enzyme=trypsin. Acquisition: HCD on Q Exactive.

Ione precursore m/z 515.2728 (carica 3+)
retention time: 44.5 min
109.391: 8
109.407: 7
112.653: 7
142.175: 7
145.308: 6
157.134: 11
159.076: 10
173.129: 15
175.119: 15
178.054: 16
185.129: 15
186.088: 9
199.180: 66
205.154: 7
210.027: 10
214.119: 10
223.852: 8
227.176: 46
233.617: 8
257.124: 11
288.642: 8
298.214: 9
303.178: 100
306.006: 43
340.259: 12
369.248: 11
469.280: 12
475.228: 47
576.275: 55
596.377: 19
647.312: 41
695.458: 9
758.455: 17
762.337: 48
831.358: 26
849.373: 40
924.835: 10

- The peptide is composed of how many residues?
  Number of residues: 15.

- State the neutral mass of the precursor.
  Taking the proton mass 1.00728 off the m/z and then multiplying by 3 gives 1542.797 Da.

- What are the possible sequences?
  LLLAANVSDATGDQR [confident, 99%]

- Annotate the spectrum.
  - 175.119: y(1)+
- 303.178: y(2)+
- 475.228: y(4)+
- 576.275: y(5)+
- 288.642: y(5)++
- 647.312: y(6)+
- 762.337: y(7)+
- 849.373: y(8)+
- 227.176: b(2)+
- 340.259: b(3)+
- 596.377: b(6)+
- 831.358: y(8)-H2O+
- 199.180: a(2)+
- 157.134: int(LA-CO)
- 159.076: int(TG)
- 185.129: int(LA)
- 186.088: int(AN)
- 214.119: int(NV)
- 257.124: int(AAN)
- 298.214: int(LLA)
- 369.248: int(LLAA)

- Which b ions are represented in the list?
  b2, b3 and b6.